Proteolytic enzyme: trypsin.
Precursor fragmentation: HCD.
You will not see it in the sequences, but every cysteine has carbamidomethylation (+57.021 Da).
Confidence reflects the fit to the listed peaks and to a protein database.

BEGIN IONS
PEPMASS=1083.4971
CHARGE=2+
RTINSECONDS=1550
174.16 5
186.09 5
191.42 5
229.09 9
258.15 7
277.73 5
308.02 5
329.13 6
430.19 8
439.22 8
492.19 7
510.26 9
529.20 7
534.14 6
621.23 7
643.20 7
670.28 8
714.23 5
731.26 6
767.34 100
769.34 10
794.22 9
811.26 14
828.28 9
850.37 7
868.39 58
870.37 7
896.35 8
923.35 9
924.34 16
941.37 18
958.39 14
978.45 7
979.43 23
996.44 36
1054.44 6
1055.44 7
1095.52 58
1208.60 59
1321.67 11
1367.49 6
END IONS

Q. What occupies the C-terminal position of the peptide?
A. The residue is lysine (K).

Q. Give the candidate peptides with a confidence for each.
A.
1. ANNNDSDNIIVQTPCAYEK - 0.99

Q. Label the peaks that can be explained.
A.
  439.22 y3
  510.26 y4
  670.28 y5
  767.34 y6
  868.39 y7
  996.44 y8
  1095.52 y9
  1208.60 y10
  1321.67 y11
  186.09 b2
  529.20 b5
  731.26 b7
  958.39 b9
  258.15 y2-H2O
  850.37 y7-H2O
  978.45 y8-H2O
  979.43 y8-NH3
  714.23 b7-NH3
  828.28 b8-NH3
  941.37 b9-NH3
  1054.44 b10-NH3
  229.09 int. NN
  329.13 int. PCA
  492.19 int. PCAY
  1055.44 b10-NH3 13C

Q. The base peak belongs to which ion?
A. At m/z 767.34 the ion is y6, which denotes the last 6 residues (PCAYEK), charge 1+.

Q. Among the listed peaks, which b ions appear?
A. b2, b5, b7 and b9.

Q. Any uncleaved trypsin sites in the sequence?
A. It has none.